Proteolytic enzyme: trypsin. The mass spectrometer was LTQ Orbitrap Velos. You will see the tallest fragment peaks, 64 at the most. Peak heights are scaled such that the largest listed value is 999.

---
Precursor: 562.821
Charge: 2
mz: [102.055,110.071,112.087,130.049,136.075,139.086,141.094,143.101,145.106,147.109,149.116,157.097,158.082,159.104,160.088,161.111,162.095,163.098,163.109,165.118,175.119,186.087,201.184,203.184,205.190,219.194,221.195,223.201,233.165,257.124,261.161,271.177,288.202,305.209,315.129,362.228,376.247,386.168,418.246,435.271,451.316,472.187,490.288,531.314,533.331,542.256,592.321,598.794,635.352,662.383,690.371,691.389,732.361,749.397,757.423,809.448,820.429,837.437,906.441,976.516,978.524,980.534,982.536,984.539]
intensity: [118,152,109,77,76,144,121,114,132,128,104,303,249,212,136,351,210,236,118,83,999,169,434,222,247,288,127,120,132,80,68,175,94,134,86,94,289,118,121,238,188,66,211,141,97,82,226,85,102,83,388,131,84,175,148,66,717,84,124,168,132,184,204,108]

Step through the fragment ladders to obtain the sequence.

A neutral mass of 1123.627 Da follows from the precursor at m/z 562.821 with charge 2+.

With water plus a proton (19.018) as the starting point, the y ladder from the C-terminus reads:
y1 175.119: +156.101 = R
y2 288.202: +113.083 = L/I
y3 435.271: +147.069 = F
y5 635.352: +200.081 = a gap that may be A + E (this step gives no order)
y6 749.397: +114.045 = N
Difference between MH+ and the last y ion: 375.24 = A with the terminal +304.21

With a proton (1.007) as the starting point, the b ladder from the N-terminus reads:
b1 376.247: +375.240 = A with the terminal +304.21
b2 490.288: +114.041 = N
b4 690.371: +200.083 = a gap that may be A + E (this step gives no order)
b5 837.437: +147.066 = F
Beyond the last b ion, up to the whole peptide (MH+, less water): 269.19 = a gap that may be L/I + R (this step gives no order)

These singly charged ions give only part of the sequence: (+304.21)-AN<gap 200.083>FLR. L is written for L/I.

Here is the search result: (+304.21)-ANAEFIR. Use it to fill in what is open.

200.083 Da is AE, whose residues add up to 200.080.
The whole peptide comes to 1123.629 Da, against 1123.627 measured.

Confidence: 0.95
Fragment matches:
102.055	immonium E
112.087	immonium R-NH3
175.119	y_1
271.177	y_2-NH3
288.202	y_2
315.129	internal NAE
376.247	b_1
418.246	y_3-NH3
435.271	y_3
490.288	b_2
533.331	a_3
635.352	y_5
690.371	b_4
732.361	y_6-NH3
749.397	y_6
809.448	a_5
837.437	b_5